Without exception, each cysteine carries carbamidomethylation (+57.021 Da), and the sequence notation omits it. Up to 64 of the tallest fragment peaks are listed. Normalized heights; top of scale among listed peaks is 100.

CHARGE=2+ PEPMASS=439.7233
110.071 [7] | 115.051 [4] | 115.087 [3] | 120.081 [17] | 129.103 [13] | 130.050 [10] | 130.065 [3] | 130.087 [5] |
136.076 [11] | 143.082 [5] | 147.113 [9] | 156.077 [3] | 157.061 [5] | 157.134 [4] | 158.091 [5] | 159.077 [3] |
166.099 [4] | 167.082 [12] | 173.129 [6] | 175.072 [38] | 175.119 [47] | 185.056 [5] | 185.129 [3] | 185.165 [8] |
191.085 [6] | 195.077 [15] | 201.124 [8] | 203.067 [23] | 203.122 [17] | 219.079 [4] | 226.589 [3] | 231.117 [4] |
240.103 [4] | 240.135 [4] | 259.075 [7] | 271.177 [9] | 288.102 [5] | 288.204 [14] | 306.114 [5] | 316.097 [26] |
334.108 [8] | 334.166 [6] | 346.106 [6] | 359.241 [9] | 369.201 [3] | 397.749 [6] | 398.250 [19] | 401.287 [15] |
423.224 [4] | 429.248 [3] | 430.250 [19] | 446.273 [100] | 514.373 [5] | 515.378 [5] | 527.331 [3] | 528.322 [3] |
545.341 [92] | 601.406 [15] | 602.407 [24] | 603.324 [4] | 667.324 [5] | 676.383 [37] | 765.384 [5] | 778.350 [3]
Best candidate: DSMVSALR, 99%
Modified residues: none
Explained intensity: 59%
Bond coverage: 6 of 7
Measured neutral mass: 877.432 Da
Order taken from the database: D1-S2
Annotation:
y1	175.12
y2	288.20
y3	359.24
y4	446.27
y5	545.34
y6	676.38
b2	203.07
b3	334.11
y1-NH3	158.09
y2-NH3	271.18
y4-NH3	429.25
y5-H2O	527.33
b2-H2O	185.06
b3-H2O	316.10
a2	175.07
a3	306.11
int. AL-CO	157.13
int. SA	159.08
int. AL	185.13
int. SM-CO	191.09
int. MV-CO	203.12
int. SM	219.08
int. MV	231.12

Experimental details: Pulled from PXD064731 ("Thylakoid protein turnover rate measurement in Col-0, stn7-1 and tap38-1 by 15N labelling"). Organism of origin: Arabidopsis thaliana. Sample details: strain: Col-0; genotype: wild type; treatment: 15N metabolic labelling. Proteins were digested with trypsin. Peptides were fragmented with HCD and the spectra were recorded on Orbitrap Exploris 240.